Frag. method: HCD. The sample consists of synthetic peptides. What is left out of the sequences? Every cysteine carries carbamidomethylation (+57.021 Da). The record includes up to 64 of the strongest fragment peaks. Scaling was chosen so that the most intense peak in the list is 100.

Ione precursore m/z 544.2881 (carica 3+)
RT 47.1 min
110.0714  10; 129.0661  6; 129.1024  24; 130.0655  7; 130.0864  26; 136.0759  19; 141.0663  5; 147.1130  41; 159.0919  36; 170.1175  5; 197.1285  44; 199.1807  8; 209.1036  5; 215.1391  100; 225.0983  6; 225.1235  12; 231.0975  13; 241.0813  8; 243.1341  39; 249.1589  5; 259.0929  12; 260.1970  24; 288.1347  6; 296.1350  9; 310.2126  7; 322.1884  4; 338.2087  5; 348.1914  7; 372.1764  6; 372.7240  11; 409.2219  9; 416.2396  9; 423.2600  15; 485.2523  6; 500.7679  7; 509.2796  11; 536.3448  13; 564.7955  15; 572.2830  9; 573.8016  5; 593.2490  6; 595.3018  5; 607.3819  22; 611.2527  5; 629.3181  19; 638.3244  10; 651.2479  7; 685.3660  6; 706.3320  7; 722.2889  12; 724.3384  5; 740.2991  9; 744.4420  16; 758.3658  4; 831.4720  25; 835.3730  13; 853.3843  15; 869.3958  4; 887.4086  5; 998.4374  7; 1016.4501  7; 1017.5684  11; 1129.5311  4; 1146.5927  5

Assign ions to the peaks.
147.1130 [y1] | 260.1970 [y2] | 423.2600 [y3] | 536.3448 [y4] | 607.3819 [y5] | 744.4420 [y6] | 372.7240 [y6++] | 831.4720 [y7] | 416.2396 [y7++] | 509.2796 [y8++] | 1146.5927 [y9] | 573.8016 [y9++] | 638.3244 [y10++] | 243.1341 [b2] | 887.4086 [b7] | 129.1024 [y1-H2O] | 130.0864 [y1-NH3] | 500.7679 [y8-NH3++] | 564.7955 [y9-H2O++] | 629.3181 [y10-H2O++] | 225.1235 [b2-H2O] | 338.2087 [b3-H2O] | 215.1391 [a2] | 209.1036 [internal-HA] | 225.0983 [internal-SH] | 231.0975 [internal-EE-CO] | 241.0813 [internal-EE-H2O] | 259.0929 [internal-EE] | 296.1350 [internal-SHA] | 322.1884 [internal-HAL] | 348.1914 [internal-ALY] | 372.1764 [internal-IEE] | 409.2219 [internal-SHAL] | 485.2523 [internal-HALY] | 110.0714 [immonium H] | 136.0759 [immonium Y] | 159.0919 [immonium W]

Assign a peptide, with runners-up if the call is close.
ELIEEWSHALYLK
Confidence in the match: 0.99

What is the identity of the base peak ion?
The ion a2 accounts for m/z 215.1391: the first 2 residues (EL), charge 1+, minus CO.

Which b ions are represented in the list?
b2 and b7.

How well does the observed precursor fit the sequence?
Calc. m/z 544.2874, error +1.4 ppm.

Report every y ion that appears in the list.
y1, y2, y3, y4, y5, y6, y7, y8, y9 and y10.